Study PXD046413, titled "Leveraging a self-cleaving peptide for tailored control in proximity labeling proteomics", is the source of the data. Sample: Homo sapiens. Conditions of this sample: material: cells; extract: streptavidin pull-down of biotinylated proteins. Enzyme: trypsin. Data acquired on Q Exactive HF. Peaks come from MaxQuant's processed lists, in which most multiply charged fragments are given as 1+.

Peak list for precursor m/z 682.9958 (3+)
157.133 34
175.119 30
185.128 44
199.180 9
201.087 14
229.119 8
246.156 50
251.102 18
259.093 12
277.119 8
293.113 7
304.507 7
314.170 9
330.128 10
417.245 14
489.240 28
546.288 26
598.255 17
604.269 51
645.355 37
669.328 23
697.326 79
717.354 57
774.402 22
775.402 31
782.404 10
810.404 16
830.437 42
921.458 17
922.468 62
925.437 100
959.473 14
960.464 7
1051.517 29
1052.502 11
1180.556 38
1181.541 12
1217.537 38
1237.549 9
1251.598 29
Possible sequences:
  RAE(-18.01)DGSVIDYELIDQDAR, very low, 30%
  RAEDGS(-18.01)VIDYELIDQDAR, very low, 30%
  RAED(-18.01)GSVIDYELIDQDAR, very low, 25%
The peaks do not settle the modification site.
Protein: Annexin A2 (ANXA2, P07355)
Species: Homo sapiens
Precursor neutral mass: 2045.966 Da
Identified fragments (first sequence): 175.119: y1 | 246.156: y2 | 489.240: y4 | 604.269: y5 | 717.354: y6 | 830.437: y7 | 959.473: y8 | 1237.549: y10 | 598.255: b6 | 697.326: b7 | 810.404: b8 | 925.437: b9 | 1217.537: b11 | 669.328: a7 | 229.119: internal-ID | 293.113: internal-YE